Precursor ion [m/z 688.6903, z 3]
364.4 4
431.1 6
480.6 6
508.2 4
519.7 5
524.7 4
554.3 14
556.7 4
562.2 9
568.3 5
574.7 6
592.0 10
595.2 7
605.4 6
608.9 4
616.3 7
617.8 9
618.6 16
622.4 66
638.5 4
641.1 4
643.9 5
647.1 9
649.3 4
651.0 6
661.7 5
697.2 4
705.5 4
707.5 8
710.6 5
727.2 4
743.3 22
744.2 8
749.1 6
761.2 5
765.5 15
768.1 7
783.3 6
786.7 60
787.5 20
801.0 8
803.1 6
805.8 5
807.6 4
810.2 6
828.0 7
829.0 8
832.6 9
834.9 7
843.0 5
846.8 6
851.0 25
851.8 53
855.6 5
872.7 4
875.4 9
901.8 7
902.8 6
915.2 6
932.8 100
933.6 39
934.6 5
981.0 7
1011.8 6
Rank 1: SLYESIHQFVGERETLR - 98%
PTMs: none | Molecular formula: C91H142N26O29 | Error: +2.6 ppm | Explained intensity: 38% | Bonds covered: 5 of 16 | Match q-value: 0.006 | Neutral mass: 2063.049 Da | Residues the ladder does not order: S1-L2, I6-H7, Q8-R17
Annotation: {"y15^2": 932.8, "y15^3 or b11-H2O^2": 622.4, "y13^2": 786.7, "y14^2": 851.0, "y12^2": 743.3, "y10^2": 617.8}

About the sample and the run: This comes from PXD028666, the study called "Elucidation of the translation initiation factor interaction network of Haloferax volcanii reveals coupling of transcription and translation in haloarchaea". The sample was sourced from Haloferax volcanii. Sample conditions: material: cytoplasmic extract, nickel affinity eluate; extract: His6-tag co-affinity isolation, tryptic digest. Protein digestion was performed with trypsin. Measured on LTQ Orbitrap Velos (CID). Fragment m/z values are accurate only to about 0.5.